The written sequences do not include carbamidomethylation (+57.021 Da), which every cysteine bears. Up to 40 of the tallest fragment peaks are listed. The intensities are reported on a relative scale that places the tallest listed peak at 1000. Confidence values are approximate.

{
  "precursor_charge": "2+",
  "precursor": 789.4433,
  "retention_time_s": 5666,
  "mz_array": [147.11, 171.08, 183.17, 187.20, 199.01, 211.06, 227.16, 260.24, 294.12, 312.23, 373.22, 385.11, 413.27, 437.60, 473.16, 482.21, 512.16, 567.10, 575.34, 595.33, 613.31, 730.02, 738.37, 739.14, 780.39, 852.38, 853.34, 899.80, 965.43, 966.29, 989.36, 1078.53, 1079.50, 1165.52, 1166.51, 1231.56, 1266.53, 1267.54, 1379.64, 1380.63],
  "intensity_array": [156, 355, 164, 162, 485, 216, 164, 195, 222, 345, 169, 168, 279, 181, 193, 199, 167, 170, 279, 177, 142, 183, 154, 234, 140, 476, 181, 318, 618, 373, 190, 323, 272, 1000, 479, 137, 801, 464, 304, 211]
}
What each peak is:
mz,ion
147.11,y1+
260.24,y2+
373.22,y3+
575.34,y5+
738.37,y6+
852.38,y7+
965.43,y8+
1078.53,y9+
1165.52,y10+
1266.53,y11+
1379.64,y12+
739.14,y13++
199.01,b2+
312.23,b3+
413.27,b4+
613.31,b6+
730.02,y13-H2O++
294.12,b3-H2O+
482.21,b5-H2O+
595.33,b6-H2O+
171.08,a2+
385.11,a4+
780.39,p-H2O++
853.34,y7+ isotope
966.29,y8+ isotope
1079.50,y9+ isotope
1166.51,y10+ isotope
1267.54,y11+ isotope
1380.63,y12+ isotope
Putative peptide: TPLTSIINYSDLLK
Est. probability: 0.99
Modified residues: none; Calculated mass: 1576.8712 Da; Precursor error: +0.5 ppm; Share of listed intensity explained: 82%; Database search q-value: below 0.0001; From protein: histidine kinase (HMPREF0389_00998, D6GQM3); Residues: 724-737; Organism: Filifactor alocis; Observed mass: 1576.872 Da; Order taken from the database: S10-D11

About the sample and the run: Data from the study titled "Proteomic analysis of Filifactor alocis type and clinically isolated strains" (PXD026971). Taxon: Filifactor alocis. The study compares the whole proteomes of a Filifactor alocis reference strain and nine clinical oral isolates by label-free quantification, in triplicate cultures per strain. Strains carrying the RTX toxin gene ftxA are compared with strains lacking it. Sample conditions: material: cells; medium: fastidious anaerobe agar; time: 3 days; extract: tryptic digest (PreOmics iST). The proteins had been digested by trypsin. The mass spectrometer used was Orbitrap Fusion, with HCD as the fragmentation method. Expect fragment mass errors of up to 0.5 m/z.